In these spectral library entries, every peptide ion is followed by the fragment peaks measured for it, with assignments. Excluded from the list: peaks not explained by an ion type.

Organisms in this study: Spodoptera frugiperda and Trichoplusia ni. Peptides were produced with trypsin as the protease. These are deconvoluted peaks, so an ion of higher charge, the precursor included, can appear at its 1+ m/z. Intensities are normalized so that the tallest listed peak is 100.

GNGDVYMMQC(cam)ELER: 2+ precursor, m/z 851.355
136.076	22	imm Y
155.045	6	b2-NH3
158.092	4	y1-NH3
172.072	25	b2
175.119	36	y1
212.067	6	b3-NH3
229.094	7	b3
272.124	6	internal GDV
287.099	6	internal NGD
304.161	9	y2
326.110	15	b4-H2O
327.093	29	b4-NH3
344.120	16	b4
415.195	6	a5
417.246	12	y3
426.164	13	b5-NH3
443.189	6	b5
474.211	6	y7-H2O(2+)
589.224	3	b6-NH3
689.288	3	y5-NH3
706.318	22	y5
816.369	4	y6-H2O
817.353	9	y6-NH3
834.378	30	y6
965.417	63	y7
1096.458	76	y8
1259.521	100	y9
1358.589	20	y10
1473.625	5	y11
1530.643	4	y12
Assignment confidence: firm

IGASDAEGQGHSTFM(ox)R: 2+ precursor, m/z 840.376
110.072	6	imm H
143.118	4	a2
171.113	55	b2
175.119	26	y1
216.098	10	internal GAS
242.150	20	b3
256.093	9	internal ASD-H2O
258.109	3	internal AEG
258.157	11	y2-CH4SO
274.103	22	internal ASD
311.172	8	b4-H2O
316.115	5	internal DAE
322.155	8	y2
329.183	5	b4
331.125	19	internal GASD
345.142	5	internal ASDA
403.145	6	internal SDAE
405.225	13	y3-CH4SO
416.216	4	a5
426.199	16	b5-H2O
444.210	13	b5
469.222	17	y3
497.235	5	b6-H2O
506.273	17	y4-CH4SO
515.247	4	b6
574.254	3	y10-H2O(2+)
593.305	41	y5-CH4SO
626.277	4	b7-H2O
657.302	28	y5
667.283	3	y12-H2O(2+)
730.364	32	y6-CH4SO
787.384	71	y7-CH4SO
794.362	15	y6
831.369	10	p-H2O(2+)
851.382	28	y7
915.445	20	y8-CH4SO
962.420	4	y8-NH3
972.465	100	y9-CH4SO
979.438	9	y8
995.451	8	a11
1019.441	10	y9-NH3
1023.448	11	b11
1036.463	52	y9
1101.508	67	y10-CH4SO
1110.480	4	b12
1165.505	25	y10
1172.545	61	y11-CH4SO
1218.530	4	y11-H2O
1236.542	24	y11
1287.572	32	y12-CH4SO
1351.570	12	y12
1374.604	29	y13-CH4SO
1420.586	6	y13-H2O
1438.601	14	y13
1445.639	9	y14-CH4SO
1502.663	27	y15-CH4SO
1509.636	6	y14
1566.668	16	y15
Assignment confidence: firm

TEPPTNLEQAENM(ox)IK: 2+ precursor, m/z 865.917
129.102	8	y1-H2O
130.086	7	y1-NH3
147.113	15	y1
203.103	13	a2
231.097	14	b2
242.186	1	y2-H2O
260.197	9	y2
278.150	2	internal PPT-H2O
295.141	2	internal PTN-H2O
296.161	7	internal PPT
310.138	2	b3-H2O
313.151	4	internal PTN
315.128	2	internal AEN
328.148	2	b3
343.234	3	y3-CH4SO
407.233	4	y3
410.203	7	internal PPTN
457.278	4	y4-CH4SO
521.278	6	y4
523.289	7	internal PPTNL
555.278	2	internal PTNLE
586.322	2	y5-CH4SO
640.297	1	b6
650.319	4	y5
657.357	4	y6-CH4SO
721.355	5	y6
736.352	1	b7-NH3
741.867	3	y13-H2O(2+)
785.415	3	y7-CH4SO
832.386	2	y7-NH3
849.413	4	y7
914.457	7	y8-CH4SO
978.456	7	y8
1027.544	3	y9-CH4SO
1091.541	3	y9
1141.587	3	y10-CH4SO
1205.579	4	y10
1306.632	5	y11
1339.685	16	y12-CH4SO
1385.662	3	y12-H2O
1403.683	15	y12
1436.738	100	y13-CH4SO
1483.714	9	y13-NH3
1500.735	87	y13
Assignment confidence: firm

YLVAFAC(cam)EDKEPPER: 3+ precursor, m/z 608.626
120.081	29	imm F
133.043	5	imm C(cam)
136.076	100	imm Y
143.118	6	internal VA-CO
158.092	3	y1-NH3
171.113	8	internal VA
175.119	25	y1
185.165	5	internal LV-CO
191.118	9	internal AF-CO
199.108	2	internal EP-CO
213.160	4	internal LV
219.113	10	internal AF
227.103	4	internal EP
232.075	4	internal AC(cam)
249.160	60	a2
277.155	27	b2
290.149	4	internal AFA
318.181	6	internal VAF
376.225	2	b3
401.216	4	y3
405.108	4	internal C(cam)ED
481.241	4	y4-NH3
498.268	58	y4
627.310	8	y5
755.405	9	y6
870.431	10	y7
999.477	8	y8
1159.501	21	y9
1230.542	21	y10
1377.608	13	y11
1448.647	14	y12
1547.713	7	y13
Assignment confidence: firm

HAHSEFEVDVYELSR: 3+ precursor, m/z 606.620
110.072	23	imm H
112.087	2	imm R-NH3
120.081	66	imm F
136.076	41	imm Y
158.093	8	y1-NH3
173.129	2	internal LS-CO
175.119	32	y1
181.109	2	a2
183.113	6	internal LS-H2O
187.108	18	internal VD-CO
201.124	7	internal LS
208.096	4	b4-H2O(2+)
209.104	16	b2
211.108	5	internal EV-H2O
215.103	10	internal VD
217.081	3	internal SE
217.100	8	b4(2+)
225.099	7	internal HS
229.119	2	internal EV
245.125	11	y2-NH3
262.152	11	y2
265.118	8	internal YE-CO
293.113	18	internal YE
328.152	32	b3-H2O
336.130	3	internal HSE-H2O
346.162	13	b3
354.141	6	internal HSE
358.209	7	y3-NH3
375.235	34	y3
378.164	4	internal DVY
392.182	4	internal VYE
415.185	6	b4-H2O
425.175	2	internal AHSE
433.196	6	b4
486.267	5	y4-H2O
487.256	3	y4-NH3
491.213	2	internal FEVD
501.211	4	internal HSEF
504.278	40	y4
507.208	3	internal DVYE
517.722	3	b9-H2O(2+)
534.242	16	a5
544.227	27	b5-H2O
562.237	69	b5
649.330	2	y5-H2O
650.318	4	y5-NH3
667.342	97	y5
681.310	30	a6
691.293	5	b6-H2O
709.305	65	b6
766.409	49	y6
810.355	24	a7
820.336	15	b7-H2O
838.348	100	b7
863.428	2	y7-H2O
881.436	75	y7
909.421	4	p(2+)
937.414	14	b8
980.504	25	y8
1034.438	4	b9-H2O
1052.444	47	b9
1091.539	3	y9-H2O
1109.541	5	y9
1151.515	3	b10
Assignment confidence: firm

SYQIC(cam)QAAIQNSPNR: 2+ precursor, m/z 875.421
133.043	7	imm C(cam)
136.076	10	imm Y
158.093	2	y1-NH3
175.119	18	y1
212.103	2	internal PN
214.155	11	internal QI-CO
223.108	51	a2
242.150	7	internal QI
251.103	34	b2
274.122	5	internal IC(cam)
289.096	13	internal C(cam)Q
292.130	9	internal YQ
351.164	4	a3
360.134	8	internal C(cam)QA
361.152	3	b3-H2O
369.186	9	y3-NH3
379.161	52	b3
386.214	25	y3
402.180	8	internal QIC(cam)
431.171	6	internal C(cam)QAA
456.220	3	y4-NH3
464.251	2	a4
473.247	21	y4
492.245	8	b4
570.265	3	y5-NH3
587.290	20	y5
652.277	3	b5
697.335	3	y6-H2O
698.322	10	y6-NH3
715.348	46	y6
811.400	3	y7-NH3
828.433	35	y7
833.362	4	b7-H2O
851.372	3	b7
882.448	5	y8-NH3
899.469	57	y8
922.411	3	b8
953.481	4	y9-NH3
970.506	52	y9
1098.566	41	y10
1241.573	12	y11-NH3
1258.595	100	y11
1354.657	2	y12-NH3
1371.680	41	y12
1481.723	9	y13-H2O
1499.731	3	y13
Assignment confidence: firm